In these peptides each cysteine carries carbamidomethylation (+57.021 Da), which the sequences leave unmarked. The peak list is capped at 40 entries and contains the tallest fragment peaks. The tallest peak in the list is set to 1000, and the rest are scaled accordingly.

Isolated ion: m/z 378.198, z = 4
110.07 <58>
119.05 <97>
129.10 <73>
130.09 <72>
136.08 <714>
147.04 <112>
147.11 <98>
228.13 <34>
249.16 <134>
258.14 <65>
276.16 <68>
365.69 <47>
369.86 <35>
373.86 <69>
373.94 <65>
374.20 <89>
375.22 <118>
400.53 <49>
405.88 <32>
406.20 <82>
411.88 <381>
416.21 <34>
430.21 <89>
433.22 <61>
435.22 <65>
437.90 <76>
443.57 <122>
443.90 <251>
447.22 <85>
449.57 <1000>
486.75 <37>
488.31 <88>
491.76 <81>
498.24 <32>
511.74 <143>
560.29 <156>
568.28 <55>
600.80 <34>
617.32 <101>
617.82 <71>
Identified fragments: y(1) +K (147.11); y(2) +E (276.16); y(3) +V (375.22); y(4) +I (488.31); y(7)++ +DHE (435.22); y(8)++ +I (491.76); y(9)++ +H (560.29); y(9)+++ (373.86); y(10)+++ +N (411.88); y(11)+++ +L (449.57); b(7)++ (447.22); b(8)++ +E (511.74); b(9)++ +I (568.28); b(10)++ +V (617.82); y(1)-H2O (129.10); y(1)-NH3 (130.09); y(2)-H2O (258.14); a(2) (249.16); prec-NH3++++ (373.94); LN internal (228.13); imm(H) (110.07); imm(Y) (136.08); y(9)+++ isotope (374.20)
Call: YLNHIDHEIVEK
Estimated confidence: almost certain
Modified residues: none
Calculated monoisotopic mass: 1508.7623 Da
Intensity explained: 75%

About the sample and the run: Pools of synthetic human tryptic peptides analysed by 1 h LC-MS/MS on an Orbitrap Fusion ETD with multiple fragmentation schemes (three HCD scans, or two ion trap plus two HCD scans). Recorded for this sample: run type: standard. The technique used to fragment the peptides was HCD. No biological sample was used; the peptides were synthesised.